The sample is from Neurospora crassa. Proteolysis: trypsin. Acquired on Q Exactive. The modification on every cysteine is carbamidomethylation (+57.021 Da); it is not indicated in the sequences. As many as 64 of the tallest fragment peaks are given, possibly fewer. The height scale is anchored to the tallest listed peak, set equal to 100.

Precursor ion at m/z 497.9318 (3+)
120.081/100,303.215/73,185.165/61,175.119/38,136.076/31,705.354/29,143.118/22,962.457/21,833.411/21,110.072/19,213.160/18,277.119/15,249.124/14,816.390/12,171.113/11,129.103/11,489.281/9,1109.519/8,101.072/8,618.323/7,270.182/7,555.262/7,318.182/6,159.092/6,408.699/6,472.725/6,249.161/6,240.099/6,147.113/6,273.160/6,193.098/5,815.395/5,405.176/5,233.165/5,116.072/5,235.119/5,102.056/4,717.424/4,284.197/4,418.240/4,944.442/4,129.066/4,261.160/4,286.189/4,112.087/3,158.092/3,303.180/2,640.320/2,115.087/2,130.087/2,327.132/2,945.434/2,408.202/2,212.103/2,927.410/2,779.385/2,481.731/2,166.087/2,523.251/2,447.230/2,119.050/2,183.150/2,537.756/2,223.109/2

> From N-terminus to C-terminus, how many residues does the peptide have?
A total of 13 residues.

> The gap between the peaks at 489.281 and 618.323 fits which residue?
The residue matching the gap of 129.042 is glutamate (E), residue mass 129.043.

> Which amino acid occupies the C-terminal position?
Residue: arginine (R).

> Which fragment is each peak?
175.119 → y1 +R
303.215 → y2 +K
418.240 → y3 +D
489.281 → y4 +A
618.323 → y5 +E
705.354 → y6 +S
833.411 → y7 +Q
962.457 → y8 +E
481.731 → y8++
1109.519 → y9 +F
555.262 → y9++
640.320 → y11++ +GL
213.160 → b2 +VL
270.182 → b3 +G
158.092 → y1-NH3
286.189 → y2-NH3
815.395 → y7-H2O
816.390 → y7-NH3
408.202 → y7-H2O++
408.699 → y7-NH3++
944.442 → y8-H2O
945.434 → y8-NH3
472.725 → y8-H2O++
185.165 → a2
143.118 → int(LG-CO)
171.113 → int(LG)
233.165 → int(LF-CO)
249.124 → int(FE-CO)
261.160 → int(LF)
277.119 → int(FE)
284.197 → int(LGL)
318.182 → int(GLF)
405.176 → int(FEQ)
101.072 → imm(Q)
102.056 → imm(E)
112.087 → imm(R-NH3)
120.081 → imm(F)

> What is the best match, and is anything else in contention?
VLGLFEQSEADKR
Confidence in the match: 99%

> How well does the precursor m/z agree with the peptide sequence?
Calc. m/z 497.9316, error +0.4 ppm.

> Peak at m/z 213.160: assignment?
At m/z 213.160: b2, corresponding to the first 2 residues (VL), charge 1+.

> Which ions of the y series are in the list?
y1, y2, y3, y4, y5, y6, y7, y8, y9 and y11.

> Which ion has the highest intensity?
The peak at m/z 120.081 belongs to imm(F), i.e. the immonium ion of phenylalanine.